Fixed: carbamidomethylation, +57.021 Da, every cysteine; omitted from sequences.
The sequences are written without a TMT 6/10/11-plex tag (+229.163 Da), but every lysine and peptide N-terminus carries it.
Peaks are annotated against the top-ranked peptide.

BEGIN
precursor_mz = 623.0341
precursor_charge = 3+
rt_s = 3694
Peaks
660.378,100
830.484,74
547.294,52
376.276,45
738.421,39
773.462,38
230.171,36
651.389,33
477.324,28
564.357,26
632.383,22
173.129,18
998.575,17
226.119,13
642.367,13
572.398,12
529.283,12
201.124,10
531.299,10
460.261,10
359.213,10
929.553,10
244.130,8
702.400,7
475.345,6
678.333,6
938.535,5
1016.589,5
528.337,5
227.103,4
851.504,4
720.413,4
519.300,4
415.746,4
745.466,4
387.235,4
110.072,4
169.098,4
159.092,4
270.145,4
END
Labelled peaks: 173.129: int. SI-CO, 201.124: int. SI, 226.119: int. GVS-H2O, 230.171: tag ion, 244.130: int. GVS, 359.213: b1, 376.276: y1, 460.261: b2, 477.324: y2, 529.283: b3-H2O, 547.294: b3, 564.357: y3, 632.383: a4, 642.367: b4-H2O, 651.389: y4, 660.378: b4, 720.413: y5-H2O, 738.421: y5, 745.466: a5, 773.462: b5, 830.484: b6, 851.504: y6, 929.553: b7, 938.535: y7, 998.575: b8-H2O, 1016.589: b8
Putative IDs:
#1 ETSIIGVSLSSSTK (confidence 0.99)
Calculated mass: 1866.0716 Da; Precursor error: +4.8 ppm; Matched intensity: 89%; Bond coverage: 13 of 13; From protein: Quinone oxidoreductase (Cryz, P47199); Protein positions: 265-278

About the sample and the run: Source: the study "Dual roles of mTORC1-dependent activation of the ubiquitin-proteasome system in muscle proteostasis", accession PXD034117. Source organism: Mus musculus. Sample conditions: material: skeletal muscle. Digest: trypsin. Instrument of acquisition: Q Exactive HF.